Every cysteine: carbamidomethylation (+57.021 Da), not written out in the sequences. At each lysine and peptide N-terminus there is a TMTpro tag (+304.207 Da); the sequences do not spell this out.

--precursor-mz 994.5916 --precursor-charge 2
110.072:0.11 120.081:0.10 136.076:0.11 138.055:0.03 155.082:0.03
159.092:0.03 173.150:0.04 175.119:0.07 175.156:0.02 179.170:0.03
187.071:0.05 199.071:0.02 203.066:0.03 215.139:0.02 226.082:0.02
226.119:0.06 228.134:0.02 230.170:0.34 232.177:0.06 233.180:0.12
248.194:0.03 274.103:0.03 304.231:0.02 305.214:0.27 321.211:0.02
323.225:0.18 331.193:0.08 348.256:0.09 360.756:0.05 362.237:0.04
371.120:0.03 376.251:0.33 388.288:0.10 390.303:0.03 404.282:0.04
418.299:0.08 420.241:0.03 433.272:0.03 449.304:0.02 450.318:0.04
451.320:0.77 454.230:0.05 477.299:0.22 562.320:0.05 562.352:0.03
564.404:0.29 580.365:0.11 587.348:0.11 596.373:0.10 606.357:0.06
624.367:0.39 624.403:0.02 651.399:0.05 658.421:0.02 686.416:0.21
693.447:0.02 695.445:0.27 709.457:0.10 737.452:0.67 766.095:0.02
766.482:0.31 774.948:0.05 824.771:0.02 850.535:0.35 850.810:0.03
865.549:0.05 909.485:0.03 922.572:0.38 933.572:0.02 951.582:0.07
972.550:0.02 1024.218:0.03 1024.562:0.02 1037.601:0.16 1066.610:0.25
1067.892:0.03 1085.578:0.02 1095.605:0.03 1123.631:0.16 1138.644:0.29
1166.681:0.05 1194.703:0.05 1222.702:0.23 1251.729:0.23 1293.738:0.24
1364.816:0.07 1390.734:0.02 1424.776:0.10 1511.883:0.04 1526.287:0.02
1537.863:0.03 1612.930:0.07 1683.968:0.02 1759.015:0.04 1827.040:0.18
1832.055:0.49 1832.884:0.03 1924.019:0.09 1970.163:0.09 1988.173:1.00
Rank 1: ATFIITN[+0.9840]GVAMLK
Reliability: 0.99
Mods: deamidation on N7
Calculated monoisotopic mass: 1987.1673 Da
Precursor error: +0.7 ppm
Intensity explained: 66%
Bonds covered: 12 of 12
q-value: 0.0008
Species: Python bivittatus
Observed mass: 1987.169 Da
Order not shown by the fragments: none
Peak assignments:
imm(F): 120.081
IT internal: 215.139
GVA internal: 228.134
TN[+0.9840]G internal: 274.103
whole tag: 305.214
a(1): 348.256
b(1): 376.251
a(2): 449.304
y(1): 451.320
b(2): 477.299
y(2): 564.404
a(3): 596.373
b(3)-18: 606.357
b(3): 624.367
y(3): 695.445
a(4): 709.457
b(4): 737.452
y(4): 766.482
b(5): 850.535
y(5): 865.549
y(6): 922.572
b(6)-18: 933.572
b(6): 951.582
y(7): 1037.601
b(7): 1066.610
b(8): 1123.631
y(8): 1138.644
a(9): 1194.703
b(9): 1222.702
y(9): 1251.729
b(10): 1293.738
y(10): 1364.816
b(11): 1424.776
y(11): 1511.883
b(12): 1537.863
y(12): 1612.930
parent: 1988.173

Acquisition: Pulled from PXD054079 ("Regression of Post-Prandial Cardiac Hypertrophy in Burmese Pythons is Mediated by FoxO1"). Biological source: Python bivittatus. The sample: material: heart ventricle tissue; mixed: pooled feeding timepoints (TMT multiplex). The protein sample was treated with trypsin for digestion. For these measurements the instrument was Q Exactive HF-X. Note that fragments of known charge are reported as if singly charged.